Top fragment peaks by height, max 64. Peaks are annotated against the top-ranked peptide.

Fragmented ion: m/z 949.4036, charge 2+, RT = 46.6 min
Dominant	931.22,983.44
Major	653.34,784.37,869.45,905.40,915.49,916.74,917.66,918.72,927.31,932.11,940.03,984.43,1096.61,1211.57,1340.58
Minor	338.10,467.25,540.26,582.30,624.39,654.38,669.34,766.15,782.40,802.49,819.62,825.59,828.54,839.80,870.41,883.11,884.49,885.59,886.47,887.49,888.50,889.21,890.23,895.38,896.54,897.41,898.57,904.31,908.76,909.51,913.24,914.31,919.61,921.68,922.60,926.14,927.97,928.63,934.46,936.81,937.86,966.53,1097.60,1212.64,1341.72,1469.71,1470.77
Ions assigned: [(338.10, "y2"), (467.25, "y3"), (540.26, "b5-H2O"), (582.30, "y4"), (653.34, "y5"), (654.38, "y5+i"), (669.34, "b6-H2O"), (782.40, "y6"), (784.37, "b7-H2O"), (802.49, "b7"), (828.54, "y14(2+)"), (869.45, "y7"), (870.41, "y7+i"), (887.49, "a8"), (897.41, "b8-H2O"), (898.57, "b8-H2O+i"), (915.49, "b8"), (983.44, "y8"), (984.43, "y8+i"), (1096.61, "y9"), (1097.60, "y9+i"), (1211.57, "y10"), (1212.64, "y10+i"), (1340.58, "y11"), (1341.72, "y11+i"), (1469.71, "y12"), (1470.77, "y12+i")]
Potential peptides:
1. ELGEEEDINSEADEYR | very strong
Molecular formula: C77H116N20O36
Calculated mass: 1896.7861 Da
Bonds covered: 12 of 15
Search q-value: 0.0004
Protein's organism: Clostridioides difficile
Observed mass: 1896.793 Da
Residues whose order the peaks leave open: E1-L2, G3-E4, Y15-R16

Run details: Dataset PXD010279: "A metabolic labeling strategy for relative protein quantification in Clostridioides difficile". The sample was taken from Clostridioides difficile 630. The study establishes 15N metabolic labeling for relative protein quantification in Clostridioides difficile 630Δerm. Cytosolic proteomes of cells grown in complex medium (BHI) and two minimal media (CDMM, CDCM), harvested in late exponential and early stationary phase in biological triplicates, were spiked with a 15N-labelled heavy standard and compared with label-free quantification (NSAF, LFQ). The sample: strain: 630Δerm; material: cells; extract: cytosolic protein fraction; medium: brain heart infusion (BHI) complex medium; time: early stationary phase; internal standard: 15N-labelled cells grown on 15N-CDCM. Protease used: trypsin. The measurements used LTQ Orbitrap Velos as the mass spectrometer and CID for fragmentation. Fragment m/z values are accurate only to about 0.5.